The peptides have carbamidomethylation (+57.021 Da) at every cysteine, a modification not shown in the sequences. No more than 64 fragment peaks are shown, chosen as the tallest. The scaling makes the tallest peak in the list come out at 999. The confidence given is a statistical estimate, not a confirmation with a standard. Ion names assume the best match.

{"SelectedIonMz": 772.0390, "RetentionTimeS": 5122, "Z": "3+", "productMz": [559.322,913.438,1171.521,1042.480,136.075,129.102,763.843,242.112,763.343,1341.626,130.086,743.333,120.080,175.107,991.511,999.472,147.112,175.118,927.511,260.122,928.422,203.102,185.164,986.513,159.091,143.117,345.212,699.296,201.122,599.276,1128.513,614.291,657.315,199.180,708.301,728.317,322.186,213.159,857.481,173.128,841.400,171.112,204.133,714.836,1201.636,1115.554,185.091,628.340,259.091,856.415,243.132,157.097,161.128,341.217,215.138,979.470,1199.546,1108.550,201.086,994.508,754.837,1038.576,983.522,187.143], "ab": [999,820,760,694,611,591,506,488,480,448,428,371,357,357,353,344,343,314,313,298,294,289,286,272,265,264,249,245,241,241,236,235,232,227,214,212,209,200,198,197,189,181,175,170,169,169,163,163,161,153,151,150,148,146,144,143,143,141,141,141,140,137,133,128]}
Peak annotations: y1 = 147.112, y2 = 204.133, y5 = 599.276, y6 = 728.317, y7 = 841.400, y9 = 999.472, y10 = 1128.513, y11 = 1199.546, y18+++ = 657.315, b9 = 986.513, b10 = 1115.554, y1-H2O = 129.102, y1-NH3 = 130.086
Proposed peptide: KSELQASLEEAEASLEHEEGK
Match confidence: near certain, 99%
Lower-ranked matches: none
Mods: none
Intensity explained: 19%
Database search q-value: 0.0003
Protein: Myosin-4 (Myh4, Q5SX39)
Protein positions: 1541-1561
Species: Mus musculus
Order not shown by the fragments: K1-E3, L4-E9, A13-S14, H17-E19

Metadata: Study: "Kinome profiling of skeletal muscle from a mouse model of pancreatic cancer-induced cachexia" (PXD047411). The material is from Mus musculus. Experimental condition: strain: C57BL/6J; material: quadriceps muscle; extract: multiplexed kinase inhibitor bead enrichment. The digestion used trypsin. Recorded with HCD fragmentation (instrument: Q Exactive HF).